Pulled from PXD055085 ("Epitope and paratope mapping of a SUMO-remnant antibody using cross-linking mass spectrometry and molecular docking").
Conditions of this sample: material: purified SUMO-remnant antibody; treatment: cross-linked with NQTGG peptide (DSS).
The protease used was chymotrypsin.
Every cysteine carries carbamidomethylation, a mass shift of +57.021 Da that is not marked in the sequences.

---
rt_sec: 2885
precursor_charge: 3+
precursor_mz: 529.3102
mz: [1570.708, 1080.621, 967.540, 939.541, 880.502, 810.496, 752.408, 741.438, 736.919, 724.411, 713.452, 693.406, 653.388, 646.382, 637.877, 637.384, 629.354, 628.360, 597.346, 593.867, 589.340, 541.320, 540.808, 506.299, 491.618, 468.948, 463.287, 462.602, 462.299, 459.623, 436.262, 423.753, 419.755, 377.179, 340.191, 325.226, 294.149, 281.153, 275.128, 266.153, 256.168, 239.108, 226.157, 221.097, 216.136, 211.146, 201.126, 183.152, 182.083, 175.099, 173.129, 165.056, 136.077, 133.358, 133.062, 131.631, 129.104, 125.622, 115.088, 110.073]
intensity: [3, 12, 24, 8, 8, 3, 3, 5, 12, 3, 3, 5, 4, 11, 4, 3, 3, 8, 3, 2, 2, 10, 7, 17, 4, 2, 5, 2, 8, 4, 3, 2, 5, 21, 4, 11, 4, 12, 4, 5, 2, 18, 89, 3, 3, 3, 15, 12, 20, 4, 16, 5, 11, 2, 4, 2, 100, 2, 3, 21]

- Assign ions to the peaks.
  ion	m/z
y1 +Y	182.083
y2 +V	281.153
y4 +PK	506.299
y11 2+	629.354
y12 2+ +K	693.406
y12 3+	462.602
y13 2+ +S	736.919
y13 3+	491.618
b2 +IS	201.126
b7	741.438
b8 2+ +P	419.755
b10 +LE	1080.621
b10 2+	540.808
b11 2+ +P	589.340
b12 2+ +K	653.388
b7-NH3	724.411
a2	173.129
internal PKV	325.226
internal PLE	340.191
imm(Y)	136.077

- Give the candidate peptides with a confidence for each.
  ISKARGQPLEPKVY, 0.99